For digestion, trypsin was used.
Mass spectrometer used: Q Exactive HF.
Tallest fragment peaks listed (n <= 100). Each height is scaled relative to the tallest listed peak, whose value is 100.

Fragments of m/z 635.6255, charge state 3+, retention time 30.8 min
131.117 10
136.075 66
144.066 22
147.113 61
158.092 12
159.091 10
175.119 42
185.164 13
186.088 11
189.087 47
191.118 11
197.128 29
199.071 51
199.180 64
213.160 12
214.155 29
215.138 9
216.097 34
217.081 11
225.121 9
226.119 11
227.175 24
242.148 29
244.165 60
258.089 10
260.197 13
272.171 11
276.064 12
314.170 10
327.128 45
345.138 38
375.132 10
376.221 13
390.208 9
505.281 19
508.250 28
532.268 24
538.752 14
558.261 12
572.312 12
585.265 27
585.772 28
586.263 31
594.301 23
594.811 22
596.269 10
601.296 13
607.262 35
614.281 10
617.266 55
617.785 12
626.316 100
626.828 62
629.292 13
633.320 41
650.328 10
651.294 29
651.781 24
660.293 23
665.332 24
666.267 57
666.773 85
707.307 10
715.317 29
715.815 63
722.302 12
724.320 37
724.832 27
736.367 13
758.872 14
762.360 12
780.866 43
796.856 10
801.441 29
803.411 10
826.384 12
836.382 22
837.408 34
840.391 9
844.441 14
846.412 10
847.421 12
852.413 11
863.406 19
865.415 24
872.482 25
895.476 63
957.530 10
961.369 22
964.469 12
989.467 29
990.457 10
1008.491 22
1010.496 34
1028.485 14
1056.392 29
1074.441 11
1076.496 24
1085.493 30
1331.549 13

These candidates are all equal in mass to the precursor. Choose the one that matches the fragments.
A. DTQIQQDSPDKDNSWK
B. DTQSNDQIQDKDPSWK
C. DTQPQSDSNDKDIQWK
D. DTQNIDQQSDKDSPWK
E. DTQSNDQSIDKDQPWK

A
Matched b and y ions: 10 for A, 4 for B, 6 for C, 4 for D and 5 for E.

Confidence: very strong
Explained peaks: y1 at 147.113 | W immonium at 159.091 | a2 at 189.087 | b2-H2O at 199.071 | b2 at 217.081 | b3-H2O at 327.128 | b3 at 345.138 | y9 2+ at 538.752 | y10 2+ at 596.269 | y11-H2O 2+ at 651.294 | y11-NH3 2+ at 651.781 | y11 2+ at 660.293 | y12-H2O 2+ at 715.317 | y12-NH3 2+ at 715.815 | y12 2+ at 724.320 | y13 2+ at 780.866 | y14-NH3 2+ at 836.382 | y8 at 989.467 | y9 at 1076.496